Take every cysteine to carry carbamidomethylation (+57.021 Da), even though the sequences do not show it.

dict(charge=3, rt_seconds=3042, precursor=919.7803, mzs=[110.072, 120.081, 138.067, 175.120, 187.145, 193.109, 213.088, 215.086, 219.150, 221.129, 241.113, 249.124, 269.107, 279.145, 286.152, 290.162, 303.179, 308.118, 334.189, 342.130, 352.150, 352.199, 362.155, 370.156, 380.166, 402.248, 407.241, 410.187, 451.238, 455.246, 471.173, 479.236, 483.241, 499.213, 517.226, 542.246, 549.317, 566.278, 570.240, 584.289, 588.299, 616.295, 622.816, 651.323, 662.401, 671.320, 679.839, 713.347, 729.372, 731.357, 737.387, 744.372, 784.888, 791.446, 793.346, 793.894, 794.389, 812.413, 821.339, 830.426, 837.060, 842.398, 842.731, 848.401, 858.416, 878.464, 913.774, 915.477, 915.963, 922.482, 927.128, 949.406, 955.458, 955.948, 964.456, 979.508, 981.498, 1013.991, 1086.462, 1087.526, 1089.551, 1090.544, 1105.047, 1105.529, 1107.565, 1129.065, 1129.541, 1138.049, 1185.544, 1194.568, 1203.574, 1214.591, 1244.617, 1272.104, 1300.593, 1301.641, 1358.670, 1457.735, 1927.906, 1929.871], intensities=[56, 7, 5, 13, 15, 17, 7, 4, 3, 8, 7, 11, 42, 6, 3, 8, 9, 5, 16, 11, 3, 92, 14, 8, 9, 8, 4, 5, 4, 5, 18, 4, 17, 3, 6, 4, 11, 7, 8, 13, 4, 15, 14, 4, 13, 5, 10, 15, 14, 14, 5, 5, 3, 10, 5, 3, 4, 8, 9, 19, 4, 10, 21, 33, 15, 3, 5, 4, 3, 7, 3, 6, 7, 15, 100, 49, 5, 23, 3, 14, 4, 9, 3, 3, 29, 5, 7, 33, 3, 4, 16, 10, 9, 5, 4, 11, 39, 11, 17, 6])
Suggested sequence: TIHMTFVPDEEVGGHQGMELFVQR, very high, 99%
Chemical formula: C121H185N33O37S2
Precursor mass error: +5.1 ppm
Explained intensity: 83%
Bond coverage: 21 of 23
From protein: Aminoacylase-1 (ACY1, Q03154)
Position in protein: 138-161
Protein's organism: Homo sapiens
Residues the ladder does not order: T1-I2, P8-D9
Fragment matches:
  964.456 y17²⁺
  352.199 b3
  110.072 H immonium
  979.508 y8
  269.107 internal HM
  1358.670 y12
  848.401 y22³⁺
  1138.049 y20²⁺
  1107.565 y9
  1013.991 y18²⁺
  830.426 b7
  471.173 internal PDEE
  483.241 b4
  1927.906 y17
  1203.574 y21²⁺
  334.189 b3-H2O
  187.145 a2
  858.416 y15²⁺
  955.948 y17-NH3²⁺
  713.347 b6-H2O
  731.357 b6
  1087.526 y19²⁺
  622.816 y10²⁺
  362.155 internal MTF-H2O
  729.372 y13²⁺
  175.120 y1
  584.289 b5
  662.401 y5
  249.124 internal TF
  342.130 internal PDE
  1301.641 y11
  1457.735 y13
  549.317 y4
  791.446 y6
  679.839 y12²⁺
  303.179 y2
  1244.617 y10
  1090.544 y9-NH3
  380.166 internal MTF
  221.129 internal TF-CO
  402.248 y3
  812.413 b7-H2O
  570.240 internal PDEEV
  370.156 internal HMT
  120.081 F immonium
  213.088 internal PD
  922.482 y7
  241.113 internal HM-CO
  955.458 y17-H2O²⁺
  566.278 b5-H2O
  1129.541 y20-NH3²⁺
  517.226 internal HMTF
  1272.104 y22²⁺
  913.774 p-H2O³⁺
  671.320 y12-NH3²⁺
  455.246 a4
  794.389 y14²⁺ iso1
  479.236 internal MTFV
  1300.593 b11
  1194.568 y21-H2O²⁺
  651.323 y11²⁺
  1089.551 y9-H2O
  793.894 y14²⁺
  286.152 y2-NH3
  784.888 y14-H2O²⁺

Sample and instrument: The sample analysed here came from Homo sapiens. enzyme=trypsin. Method used for fragmentation: HCD.